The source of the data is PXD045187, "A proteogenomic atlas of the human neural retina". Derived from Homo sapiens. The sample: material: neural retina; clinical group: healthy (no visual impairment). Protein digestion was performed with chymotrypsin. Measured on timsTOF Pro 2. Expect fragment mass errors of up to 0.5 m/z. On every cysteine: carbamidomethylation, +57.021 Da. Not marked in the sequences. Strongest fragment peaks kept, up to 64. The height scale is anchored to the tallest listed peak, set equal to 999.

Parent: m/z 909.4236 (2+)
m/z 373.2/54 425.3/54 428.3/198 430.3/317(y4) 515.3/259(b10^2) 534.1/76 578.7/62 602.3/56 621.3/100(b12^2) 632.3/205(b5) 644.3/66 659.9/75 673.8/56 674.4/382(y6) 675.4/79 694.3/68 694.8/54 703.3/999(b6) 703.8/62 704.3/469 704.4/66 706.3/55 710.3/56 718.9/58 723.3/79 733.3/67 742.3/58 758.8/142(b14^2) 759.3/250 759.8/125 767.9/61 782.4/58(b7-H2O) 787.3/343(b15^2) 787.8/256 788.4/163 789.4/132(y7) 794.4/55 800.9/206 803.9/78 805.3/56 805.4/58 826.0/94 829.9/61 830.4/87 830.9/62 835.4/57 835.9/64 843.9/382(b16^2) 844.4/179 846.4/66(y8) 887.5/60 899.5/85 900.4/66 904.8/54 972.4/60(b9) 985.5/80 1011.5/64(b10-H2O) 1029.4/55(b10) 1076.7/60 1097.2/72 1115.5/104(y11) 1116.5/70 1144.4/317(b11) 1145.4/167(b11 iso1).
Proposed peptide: RVSCEAPGDGDPFQGLL 99%
Modifications: only the fixed ones
Calculated mass: 1816.8414 Da
Precursor mass error: -4.8 ppm
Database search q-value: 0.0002
Organism: Homo sapiens
Observed mass: 1816.833 Da
Order not fixed by the main ion series: R1-E5, P7-D9